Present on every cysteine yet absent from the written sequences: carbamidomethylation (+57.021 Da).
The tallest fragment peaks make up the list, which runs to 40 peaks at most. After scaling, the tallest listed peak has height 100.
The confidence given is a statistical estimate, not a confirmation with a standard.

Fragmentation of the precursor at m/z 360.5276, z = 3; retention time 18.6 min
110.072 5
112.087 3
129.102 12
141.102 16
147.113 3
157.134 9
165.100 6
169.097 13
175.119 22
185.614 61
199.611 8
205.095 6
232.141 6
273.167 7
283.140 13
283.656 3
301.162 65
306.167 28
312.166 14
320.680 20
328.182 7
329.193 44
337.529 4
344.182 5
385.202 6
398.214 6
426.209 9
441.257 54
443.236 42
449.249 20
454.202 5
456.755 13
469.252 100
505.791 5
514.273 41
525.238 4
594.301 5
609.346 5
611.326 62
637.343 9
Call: RGSPAPANPGR
Confidence: secure
Could also be: none
PTMs: none
Mass error: -2.1 ppm
Taxon: Homo sapiens
Neutral mass: 1078.561 Da
Residues whose order the peaks leave open: R1-S3
Annotation:
y1: 175.119
y2: 232.141
y3: 329.193
y3++: 165.100
y4: 443.236
y5: 514.273
y6: 611.326
y6++: 306.167
b3: 301.162
b4: 398.214
b4++: 199.611
b5: 469.252
b6++: 283.656
b7: 637.343
y3-NH3: 312.166
y4-NH3: 426.209
y6-NH3: 594.301
a3: 273.167
a5: 441.257
a7: 609.346
int PA-CO: 141.102
int PA: 169.097
int PAN: 283.140
imm. R-NH3: 112.087

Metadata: Sample: Homo sapiens. Experimental condition: material: cultured breast cancer cells. Digested with trypsin. The peptide ions were fragmented by HCD.